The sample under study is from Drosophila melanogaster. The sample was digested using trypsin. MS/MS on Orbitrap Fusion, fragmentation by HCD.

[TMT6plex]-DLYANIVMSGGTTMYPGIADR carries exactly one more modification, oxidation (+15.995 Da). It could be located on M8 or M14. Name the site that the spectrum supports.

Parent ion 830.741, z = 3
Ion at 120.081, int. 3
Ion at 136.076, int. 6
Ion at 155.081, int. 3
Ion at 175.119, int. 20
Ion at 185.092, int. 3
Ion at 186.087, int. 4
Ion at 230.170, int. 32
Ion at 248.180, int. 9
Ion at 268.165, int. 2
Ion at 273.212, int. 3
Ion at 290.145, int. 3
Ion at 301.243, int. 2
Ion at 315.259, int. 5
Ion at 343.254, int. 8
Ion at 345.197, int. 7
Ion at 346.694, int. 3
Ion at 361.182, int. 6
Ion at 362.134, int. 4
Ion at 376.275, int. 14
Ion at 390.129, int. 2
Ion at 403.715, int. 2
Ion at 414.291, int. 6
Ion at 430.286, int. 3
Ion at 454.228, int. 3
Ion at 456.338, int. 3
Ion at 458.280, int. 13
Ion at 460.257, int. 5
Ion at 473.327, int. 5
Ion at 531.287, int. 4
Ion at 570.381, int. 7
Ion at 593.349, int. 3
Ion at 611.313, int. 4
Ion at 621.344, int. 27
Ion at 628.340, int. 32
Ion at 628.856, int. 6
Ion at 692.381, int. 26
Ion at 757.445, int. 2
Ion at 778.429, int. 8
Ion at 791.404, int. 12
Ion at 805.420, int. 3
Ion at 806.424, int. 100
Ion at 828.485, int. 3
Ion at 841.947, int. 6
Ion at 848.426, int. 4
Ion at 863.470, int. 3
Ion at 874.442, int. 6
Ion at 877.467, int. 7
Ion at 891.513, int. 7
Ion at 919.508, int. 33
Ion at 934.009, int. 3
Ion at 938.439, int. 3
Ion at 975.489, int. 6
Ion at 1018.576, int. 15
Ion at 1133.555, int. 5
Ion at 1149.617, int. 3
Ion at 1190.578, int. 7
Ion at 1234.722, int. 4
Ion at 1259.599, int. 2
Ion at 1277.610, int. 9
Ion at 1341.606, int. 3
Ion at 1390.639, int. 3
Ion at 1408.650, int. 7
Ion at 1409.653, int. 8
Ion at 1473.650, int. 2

y8 at 938.439, b8 at 1149.617 and y13 at 1341.606 can be matched with the modification on M14, but not with it on M8. Assigned site M14: [TMT6plex]-DLYANIVMSGGTTM[Oxidation]YPGIADR.

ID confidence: 0.90
Peak labels: 136.076 is Imm-Y, 155.081 is int. PG, 175.119 is y1, 186.087 is int. AN, 230.170 is whole tag, 268.165 is int. PGI, 290.145 is y2, 345.197 is b1, 361.182 is y3, 430.286 is a2, 454.228 is int. PGIAD, 458.280 is b2, 531.287 is y5, 593.349 is a3, 611.313 is y6-NH3, 621.344 is b3, 628.340 is y6, 692.381 is b4, 778.429 is a5, 791.404 is y7, 806.424 is b5, 874.442 is y8-CH4SO, 891.513 is a6, 919.508 is b6, 938.439 is y8, 975.489 is y9-CH4SO, 1018.576 is b7, 1133.555 is y11-CH4SO, 1149.617 is b8, 1190.578 is y12-CH4SO, 1277.610 is y13-CH4SO, 1341.606 is y13, 1408.650 is y14-CH4SO, 1409.653 is y14-CH4SO 13C